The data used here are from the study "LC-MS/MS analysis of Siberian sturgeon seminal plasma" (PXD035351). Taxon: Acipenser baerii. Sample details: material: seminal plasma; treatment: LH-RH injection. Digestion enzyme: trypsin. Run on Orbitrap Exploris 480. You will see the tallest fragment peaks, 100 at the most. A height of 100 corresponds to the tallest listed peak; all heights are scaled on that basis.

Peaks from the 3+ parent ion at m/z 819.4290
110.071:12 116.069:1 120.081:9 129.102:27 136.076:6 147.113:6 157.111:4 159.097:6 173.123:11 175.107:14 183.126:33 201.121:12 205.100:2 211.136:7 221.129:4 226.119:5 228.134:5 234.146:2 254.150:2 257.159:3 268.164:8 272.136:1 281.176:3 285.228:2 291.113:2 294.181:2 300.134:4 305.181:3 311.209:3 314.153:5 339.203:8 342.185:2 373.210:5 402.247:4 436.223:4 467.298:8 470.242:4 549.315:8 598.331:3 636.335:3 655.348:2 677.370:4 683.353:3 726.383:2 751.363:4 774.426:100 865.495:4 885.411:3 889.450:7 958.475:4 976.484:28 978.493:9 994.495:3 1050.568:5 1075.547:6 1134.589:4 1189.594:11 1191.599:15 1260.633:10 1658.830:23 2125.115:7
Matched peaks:
120.081	imm. F
201.121	b2
226.119	internal PQ
228.134	internal VAG
257.159	internal GAK
268.164	internal PIG
300.134	internal PW(+15.99)
314.153	b3-H2O
339.203	internal PIGA
342.185	internal MPI
402.247	y4
436.223	y8-H2O++
467.298	internal PIGAK
470.242	internal PW(+15.99)VA
549.315	y5
677.370	y6
683.353	internal PW(+15.99)VANV
774.426	y7
889.450	y8
958.475	y9-H2O
976.484	y9
1075.547	y10
1189.594	y11
1260.633	y12
1658.830	y15
2125.115	y20
Best match: VTMPIGAKPW(+15.99)VANVSDPQFVAGR [85%]; VTMPIGAKP(+15.99)WVANVSDPQFVAGR [10%]
Modified residues: oxidation on W10 | Calculated mass: 2455.2682 Da | Error: -1.2 ppm | Bond coverage: 12 of 22